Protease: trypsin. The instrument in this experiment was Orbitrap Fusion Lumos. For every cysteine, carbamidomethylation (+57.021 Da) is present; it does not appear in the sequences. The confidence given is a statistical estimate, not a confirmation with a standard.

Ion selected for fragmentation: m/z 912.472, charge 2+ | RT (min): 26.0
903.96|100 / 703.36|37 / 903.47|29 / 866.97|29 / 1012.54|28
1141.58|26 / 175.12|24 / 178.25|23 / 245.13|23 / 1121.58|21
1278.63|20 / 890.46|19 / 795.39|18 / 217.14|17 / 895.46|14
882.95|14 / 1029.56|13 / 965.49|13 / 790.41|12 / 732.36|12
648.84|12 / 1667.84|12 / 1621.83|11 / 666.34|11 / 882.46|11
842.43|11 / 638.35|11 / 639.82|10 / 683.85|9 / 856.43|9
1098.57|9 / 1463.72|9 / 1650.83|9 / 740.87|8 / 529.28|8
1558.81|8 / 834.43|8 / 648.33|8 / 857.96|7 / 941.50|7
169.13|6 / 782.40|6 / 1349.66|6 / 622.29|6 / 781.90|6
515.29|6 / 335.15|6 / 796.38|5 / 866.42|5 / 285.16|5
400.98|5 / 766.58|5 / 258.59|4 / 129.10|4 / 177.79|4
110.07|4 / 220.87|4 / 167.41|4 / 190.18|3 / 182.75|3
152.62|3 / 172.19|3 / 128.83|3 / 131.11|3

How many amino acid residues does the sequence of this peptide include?
It contains 16 residues.

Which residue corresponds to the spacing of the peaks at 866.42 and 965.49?
The gap equals 99.07 and corresponds to valine (V), which has a residue mass of 99.07.

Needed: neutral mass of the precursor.
1822.929 Da, calculated as (m/z − 1.00728) × 2.

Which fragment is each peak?
ion	m/z
y1 +R	175.12
y2 +C	335.15
y6	703.36
y9 +AVR	1029.56
y9^2	515.29
y12^2 +AHE	683.85
y13^2 +N	740.87
y14^2 +V	790.41
b2 +IM	245.13
b5 +VNA	529.28
b6 +H	666.34
b7 +E	795.39
b8 +A	866.42
b9 +V	965.49
b10 +R	1121.58
y7-17	842.43
y8-17	941.50
y9-17	1012.54
y10-17	1141.58
y11-17	1278.63
y11-17^2	639.82
y12-17	1349.66
y13-17	1463.72
y13-17^2	732.36
y14-17^2	781.90
a2	217.14
a6	638.35
p-18^2	903.47
p-17^2	903.96
internal-VNA	285.16
H immonium	110.07
y14-17^2 isotope	782.40

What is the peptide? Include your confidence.
IMVNAHEAVRPTGLCR (0.99)

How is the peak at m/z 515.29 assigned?
The identity of the m/z 515.29 peak is y9^2: the last 9 residues (AVRPTGLCR), charge 2+.